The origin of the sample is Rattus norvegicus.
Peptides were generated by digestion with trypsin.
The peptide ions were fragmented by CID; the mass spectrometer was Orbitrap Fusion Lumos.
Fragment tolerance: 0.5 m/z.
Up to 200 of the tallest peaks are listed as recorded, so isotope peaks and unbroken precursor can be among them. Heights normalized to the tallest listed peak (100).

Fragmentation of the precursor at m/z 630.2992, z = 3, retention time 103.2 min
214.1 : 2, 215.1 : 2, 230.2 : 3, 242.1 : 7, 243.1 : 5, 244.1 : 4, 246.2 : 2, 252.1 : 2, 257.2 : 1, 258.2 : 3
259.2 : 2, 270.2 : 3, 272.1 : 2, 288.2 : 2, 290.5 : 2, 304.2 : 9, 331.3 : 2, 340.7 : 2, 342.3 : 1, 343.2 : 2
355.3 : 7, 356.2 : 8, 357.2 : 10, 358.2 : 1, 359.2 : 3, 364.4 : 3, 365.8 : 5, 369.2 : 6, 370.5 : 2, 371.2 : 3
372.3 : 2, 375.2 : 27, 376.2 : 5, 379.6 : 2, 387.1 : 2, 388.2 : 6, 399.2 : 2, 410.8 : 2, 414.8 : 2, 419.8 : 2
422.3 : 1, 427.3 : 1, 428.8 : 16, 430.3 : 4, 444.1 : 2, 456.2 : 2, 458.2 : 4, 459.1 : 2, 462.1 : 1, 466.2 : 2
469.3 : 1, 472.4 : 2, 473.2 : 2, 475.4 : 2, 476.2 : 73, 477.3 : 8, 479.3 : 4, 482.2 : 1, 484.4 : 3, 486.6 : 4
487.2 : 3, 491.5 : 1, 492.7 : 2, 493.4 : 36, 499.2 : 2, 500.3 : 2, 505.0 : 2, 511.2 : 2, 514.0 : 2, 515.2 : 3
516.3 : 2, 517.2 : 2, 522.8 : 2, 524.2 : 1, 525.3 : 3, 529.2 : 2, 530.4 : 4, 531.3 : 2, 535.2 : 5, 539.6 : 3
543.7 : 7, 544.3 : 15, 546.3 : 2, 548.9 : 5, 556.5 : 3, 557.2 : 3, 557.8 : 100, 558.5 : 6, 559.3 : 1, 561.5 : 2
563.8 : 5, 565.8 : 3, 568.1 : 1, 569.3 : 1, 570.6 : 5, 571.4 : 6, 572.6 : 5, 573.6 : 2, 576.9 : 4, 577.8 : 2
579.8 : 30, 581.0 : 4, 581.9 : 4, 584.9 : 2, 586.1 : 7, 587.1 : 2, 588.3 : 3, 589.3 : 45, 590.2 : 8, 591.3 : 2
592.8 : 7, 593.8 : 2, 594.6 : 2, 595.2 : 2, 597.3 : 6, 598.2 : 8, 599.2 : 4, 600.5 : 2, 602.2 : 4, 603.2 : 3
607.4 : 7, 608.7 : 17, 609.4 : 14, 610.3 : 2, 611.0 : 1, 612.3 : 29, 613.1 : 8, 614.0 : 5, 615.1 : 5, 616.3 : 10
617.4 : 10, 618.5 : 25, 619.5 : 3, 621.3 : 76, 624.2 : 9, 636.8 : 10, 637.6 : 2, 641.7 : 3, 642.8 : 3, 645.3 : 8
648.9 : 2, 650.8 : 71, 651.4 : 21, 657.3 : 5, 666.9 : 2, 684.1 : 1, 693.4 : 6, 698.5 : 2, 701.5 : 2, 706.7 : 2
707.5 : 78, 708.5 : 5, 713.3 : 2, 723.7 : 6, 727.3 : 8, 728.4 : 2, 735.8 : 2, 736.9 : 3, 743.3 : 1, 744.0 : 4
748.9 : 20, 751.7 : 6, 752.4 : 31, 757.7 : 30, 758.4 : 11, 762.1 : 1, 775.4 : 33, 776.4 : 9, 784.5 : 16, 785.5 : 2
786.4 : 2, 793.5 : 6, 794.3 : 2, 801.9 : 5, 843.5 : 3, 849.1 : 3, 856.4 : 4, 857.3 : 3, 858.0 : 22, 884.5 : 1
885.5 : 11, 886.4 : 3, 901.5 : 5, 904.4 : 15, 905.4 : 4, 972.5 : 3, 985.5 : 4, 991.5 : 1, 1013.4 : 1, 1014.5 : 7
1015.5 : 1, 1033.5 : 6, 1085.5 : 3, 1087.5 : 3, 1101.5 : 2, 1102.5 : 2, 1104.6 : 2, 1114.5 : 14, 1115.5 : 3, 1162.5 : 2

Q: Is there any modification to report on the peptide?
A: Reportable modification: yes; a TMT 6/10/11-plex tag on the N-terminus.

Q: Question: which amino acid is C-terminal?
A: Arginine, written R.

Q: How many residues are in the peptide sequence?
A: It has 14 residues.

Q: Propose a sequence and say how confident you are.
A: (+229.16)-HGSSEEEEWLTAER
Probability correct: 0.99

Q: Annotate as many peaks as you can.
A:
y2	304.2
y3-H2O	357.2
y3-H2O M+1	358.2
y3	375.2
y3 M+1	376.2
b6++	428.8
y4	476.2
y4 M+1	477.3
b7++	493.4
b3	511.2
b8++	557.8
y5	589.3
y5 M+1	590.2
b4	598.2
b4 M+1	599.2
b9++	650.8
b10++	707.5
b5	727.3
b5 M+1	728.4
b11-H2O++	748.9
b11++	757.7
y6	775.4
y6 M+1	776.4
b12-H2O++	784.5
b6	856.4
b6 M+1	857.3
b13++	858.0
y7	904.4
y7 M+1	905.4
b7	985.5
y8	1033.5
b8	1114.5
b8 M+1	1115.5
y9	1162.5

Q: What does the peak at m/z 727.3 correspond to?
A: You are looking at b5 at m/z 727.3, which corresponds to the first 5 residues (HGSSE), charge 1+.

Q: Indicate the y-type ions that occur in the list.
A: y2, y3, y4, y5, y6, y7, y8 and y9.

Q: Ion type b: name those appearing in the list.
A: b3, b4, b5, b6, b7, b8, b9, b10, b11 and b13.

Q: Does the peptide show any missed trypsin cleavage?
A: Count: 0.